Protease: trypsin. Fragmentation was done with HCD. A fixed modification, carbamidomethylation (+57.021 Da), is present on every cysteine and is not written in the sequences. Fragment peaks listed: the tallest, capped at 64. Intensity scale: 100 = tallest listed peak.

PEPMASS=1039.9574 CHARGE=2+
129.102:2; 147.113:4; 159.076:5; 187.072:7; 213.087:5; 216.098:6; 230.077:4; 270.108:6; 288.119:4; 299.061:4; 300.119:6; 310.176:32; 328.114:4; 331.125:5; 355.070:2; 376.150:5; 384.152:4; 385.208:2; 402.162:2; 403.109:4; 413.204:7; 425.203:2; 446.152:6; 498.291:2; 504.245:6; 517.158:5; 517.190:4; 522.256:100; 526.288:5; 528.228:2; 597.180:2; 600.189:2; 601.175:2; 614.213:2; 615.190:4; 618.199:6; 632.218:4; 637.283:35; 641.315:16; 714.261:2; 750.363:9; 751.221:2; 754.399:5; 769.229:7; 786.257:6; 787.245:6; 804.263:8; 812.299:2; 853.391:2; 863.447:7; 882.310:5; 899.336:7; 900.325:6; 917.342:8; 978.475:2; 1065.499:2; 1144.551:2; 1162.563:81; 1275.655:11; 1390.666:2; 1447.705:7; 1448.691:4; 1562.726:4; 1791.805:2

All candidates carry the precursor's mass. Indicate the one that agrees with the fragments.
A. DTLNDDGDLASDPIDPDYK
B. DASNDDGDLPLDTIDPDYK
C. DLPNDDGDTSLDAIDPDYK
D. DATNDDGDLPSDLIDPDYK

D, DATNDDGDLPSDLIDPDYK.

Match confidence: 99%
Peak labels: 147.113 y1 +K | 310.176 y2 +Y | 425.203 y3 +D | 522.256 y4 +P | 637.283 y5 +D | 750.363 y6 +I | 863.447 y7 +L | 978.475 y8 +D | 1065.499 y9 +S | 1162.563 y10 +P | 1275.655 y11 +L | 1390.666 y12 +D | 1447.705 y13 +G | 1562.726 y14 +D | 1791.805 y16 +ND | 187.072 b2 +DA | 288.119 b3 +T | 402.162 b4 +N | 517.190 b5 +D | 632.218 b6 +D | 804.263 b8 +GD | 917.342 b9 +L | 129.102 y1-18 | 504.245 y4-18 | 1144.551 y10-18 | 270.108 b3-18 | 384.152 b4-18 | 614.213 b6-18 | 615.190 b6-17 | 786.257 b8-18 | 787.245 b8-17 | 899.336 b9-18 | 900.325 b9-17 | 159.076 a2 | 213.087 DP internal | 216.098 TN internal | 230.077 ND internal | 300.119 PSD internal | 328.114 DPD internal | 331.125 TND internal | 376.150 PDY internal | 403.109 DDGD internal | 413.204 DLPS internal | 446.152 TNDD internal | 526.288 PSDLI internal | 641.315 PSDLID internal